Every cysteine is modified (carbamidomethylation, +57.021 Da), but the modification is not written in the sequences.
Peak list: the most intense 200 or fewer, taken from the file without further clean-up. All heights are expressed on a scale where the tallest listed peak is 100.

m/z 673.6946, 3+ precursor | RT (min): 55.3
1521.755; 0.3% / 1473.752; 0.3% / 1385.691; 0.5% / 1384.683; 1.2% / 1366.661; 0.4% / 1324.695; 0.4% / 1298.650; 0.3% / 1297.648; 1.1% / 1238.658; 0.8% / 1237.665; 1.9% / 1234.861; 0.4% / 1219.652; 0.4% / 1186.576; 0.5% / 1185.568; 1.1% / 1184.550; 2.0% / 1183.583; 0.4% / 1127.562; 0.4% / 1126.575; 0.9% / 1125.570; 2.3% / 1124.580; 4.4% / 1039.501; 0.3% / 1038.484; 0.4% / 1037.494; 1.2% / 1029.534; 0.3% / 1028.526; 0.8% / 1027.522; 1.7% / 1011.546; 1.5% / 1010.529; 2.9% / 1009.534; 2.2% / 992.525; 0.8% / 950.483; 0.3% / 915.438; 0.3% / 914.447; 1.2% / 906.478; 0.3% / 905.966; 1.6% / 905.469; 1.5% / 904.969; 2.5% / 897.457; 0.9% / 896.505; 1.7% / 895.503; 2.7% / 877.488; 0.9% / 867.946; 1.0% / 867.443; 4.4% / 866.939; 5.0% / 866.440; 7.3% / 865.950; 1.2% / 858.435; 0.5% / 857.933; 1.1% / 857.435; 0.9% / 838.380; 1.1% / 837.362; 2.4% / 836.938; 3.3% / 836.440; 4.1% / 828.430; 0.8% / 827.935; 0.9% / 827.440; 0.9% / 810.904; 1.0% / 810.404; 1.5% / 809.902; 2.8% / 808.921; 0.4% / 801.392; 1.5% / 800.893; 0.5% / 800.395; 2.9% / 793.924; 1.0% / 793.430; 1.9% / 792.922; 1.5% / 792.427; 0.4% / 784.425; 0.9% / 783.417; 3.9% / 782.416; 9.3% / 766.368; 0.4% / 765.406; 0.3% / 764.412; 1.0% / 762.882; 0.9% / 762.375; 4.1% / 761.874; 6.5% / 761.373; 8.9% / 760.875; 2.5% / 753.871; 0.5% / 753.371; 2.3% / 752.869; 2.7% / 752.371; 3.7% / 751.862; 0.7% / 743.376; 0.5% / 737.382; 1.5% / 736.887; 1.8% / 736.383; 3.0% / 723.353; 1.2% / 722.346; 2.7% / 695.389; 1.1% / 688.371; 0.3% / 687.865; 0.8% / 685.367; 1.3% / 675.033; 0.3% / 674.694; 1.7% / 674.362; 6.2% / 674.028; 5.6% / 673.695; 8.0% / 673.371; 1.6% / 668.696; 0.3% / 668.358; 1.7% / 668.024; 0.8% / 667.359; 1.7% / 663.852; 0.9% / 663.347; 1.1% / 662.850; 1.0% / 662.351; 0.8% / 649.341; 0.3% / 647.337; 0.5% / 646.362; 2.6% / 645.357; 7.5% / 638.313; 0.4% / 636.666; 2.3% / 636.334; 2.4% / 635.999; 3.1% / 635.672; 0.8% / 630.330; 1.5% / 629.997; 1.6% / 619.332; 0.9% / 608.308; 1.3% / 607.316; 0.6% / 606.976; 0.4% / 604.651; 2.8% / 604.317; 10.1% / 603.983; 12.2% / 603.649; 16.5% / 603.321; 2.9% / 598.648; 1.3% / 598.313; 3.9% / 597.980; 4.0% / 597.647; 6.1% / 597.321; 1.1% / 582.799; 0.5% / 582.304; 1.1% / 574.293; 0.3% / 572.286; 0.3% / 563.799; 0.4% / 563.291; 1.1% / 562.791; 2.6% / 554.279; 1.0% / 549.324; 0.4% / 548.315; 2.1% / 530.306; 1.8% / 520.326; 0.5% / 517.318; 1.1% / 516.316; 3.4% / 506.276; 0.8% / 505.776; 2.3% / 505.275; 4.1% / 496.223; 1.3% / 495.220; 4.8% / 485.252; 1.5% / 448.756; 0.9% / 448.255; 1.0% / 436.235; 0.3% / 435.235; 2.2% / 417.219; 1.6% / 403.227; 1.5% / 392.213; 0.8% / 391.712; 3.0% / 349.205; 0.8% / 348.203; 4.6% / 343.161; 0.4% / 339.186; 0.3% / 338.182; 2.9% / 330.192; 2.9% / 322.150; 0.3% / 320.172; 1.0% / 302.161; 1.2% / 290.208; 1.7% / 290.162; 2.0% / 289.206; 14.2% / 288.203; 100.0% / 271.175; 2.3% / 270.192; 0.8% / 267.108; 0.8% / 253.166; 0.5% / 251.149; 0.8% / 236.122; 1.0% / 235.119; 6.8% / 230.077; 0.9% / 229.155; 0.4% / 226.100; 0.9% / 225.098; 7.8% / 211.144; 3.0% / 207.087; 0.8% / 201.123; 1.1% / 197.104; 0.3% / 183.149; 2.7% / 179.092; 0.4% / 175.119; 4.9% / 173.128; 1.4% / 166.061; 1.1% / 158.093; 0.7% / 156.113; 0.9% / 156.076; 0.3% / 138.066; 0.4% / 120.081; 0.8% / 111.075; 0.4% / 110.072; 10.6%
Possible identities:
1. IPHSIFSLN(deam)NLHELDLR	fairly confident, 85%
2. IPHSIFSLNN(deam)LHELDLR	doubtful, 15%
Modifications: deamidation on N9; Molecular formula: C91H143N25O27; Error: +1.7 ppm; Share of listed intensity explained: 77%; Cleavages seen: 16 of 16; Protein match: Volume-regulated anion channel subunit LRRC8B (LRRC8B, Q6P9F7); Species: Homo sapiens; Order taken from the database: none
Marked peaks (top candidate): 110.072 = imm(H) | 111.075 = imm(H) isotope | 120.081 = imm(F) | 158.093 = y1-NH3 | 173.128 = SI-CO internal | 175.119 = y1 | 183.149 = a2 | 197.104 = HS-CO internal | 201.123 = SI internal | 207.087 = HS-H2O internal | 211.144 = b2 | 225.098 = HS internal | 226.100 = HS internal isotope | 230.077 = N(deam)N internal | 235.119 = PH internal | 236.122 = PH internal isotope | 251.149 = LH internal | 267.108 = HE internal | 270.192 = y2-H2O | 271.175 = y2-NH3 | 288.203 = y2 | 289.206 = y2 isotope | 290.208 = y2 2nd isotope | 320.172 = HSI-H2O internal | 322.150 = PHS internal | 330.192 = b3-H2O | 338.182 = HSI internal | 339.186 = HSI internal isotope | 343.161 = LN(deam)N internal | 348.203 = b3 | 349.205 = b3 isotope | 391.712 = b7^2 | 392.213 = b7^2 isotope | 403.227 = y3 | 417.219 = b4-H2O | 435.235 = b4 | 436.235 = b4 isotope | 448.255 = b8^2 | 448.756 = b8^2 isotope | 485.252 = HSIF internal | 495.220 = HELD internal | 496.223 = HELD internal isotope | 505.275 = y8^2 | 505.776 = y8^2 isotope | 506.276 = y8^2 2nd isotope | 516.316 = y4 | 517.318 = y4 isotope | 520.326 = a5 | 530.306 = b5-H2O | 548.315 = b5 | 549.324 = b5 isotope | 554.279 = b10-NH3^2 | 562.791 = b10^2 | 563.291 = b10^2 isotope | 582.304 = PHSIF internal | 603.649 = y15^3 | 603.983 = y15^3 isotope | 604.317 = y15^3 2nd isotope | 604.651 = y15^3 3rd isotope | 619.332 = b11^2 | 635.999 = y16^3 | 636.334 = y16^3 isotope | 636.666 = y16^3 2nd isotope | 645.357 = y5 | 646.362 = y5 isotope | 662.850 = y11^2 | 663.347 = y11^2 isotope | 663.852 = y11^2 2nd isotope | 668.024 = prec-NH3^3 | 668.358 = prec-NH3^3 isotope | 668.696 = prec-NH3^3 2nd isotope | 673.695 = prec^3 | 674.028 = prec^3 isotope | 674.362 = prec^3 2nd isotope | 674.694 = prec^3 3rd isotope | 687.865 = b12^2 | 688.371 = b12^2 isotope | 695.389 = b6 | 736.383 = y12^2 | 736.887 = y12^2 isotope | 737.382 = y12^2 2nd isotope | 743.376 = b13-H2O^2 | 764.412 = b7-H2O | 782.416 = b7 | 783.417 = b7 isotope | 784.425 = b7 2nd isotope | 792.922 = y13^2 | 793.430 = y13^2 isotope | 808.921 = b14^2 | 827.440 = y14-H2O^2 | 827.935 = y14-H2O^2 isotope | 828.430 = y14-H2O^2 2nd isotope | 836.440 = y14^2 | 836.938 = y14^2 isotope | 857.435 = b15-H2O^2 | 857.933 = b15-NH3^2 | 858.435 = b15-NH3^2 isotope | 866.440 = b15^2 | 866.939 = b15^2 isotope | 867.443 = b15^2 2nd isotope | 867.946 = b15^2 3rd isotope | 877.488 = b8-H2O | 895.503 = b8 | 896.505 = b8 isotope | 904.969 = y15^2 | 905.469 = y15^2 isotope | 905.966 = y15^2 2nd isotope | 992.525 = b9-H2O | 1009.534 = y8 | 1010.529 = b9 | 1124.580 = b10 | 1219.652 = b11-H2O | 1237.665 = b11 | 1238.658 = b11 isotope | 1324.695 = y11

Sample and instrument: Organism(s): Homo sapiens. Enzymatic digestion was performed using trypsin. Which fragmentation method? HCD.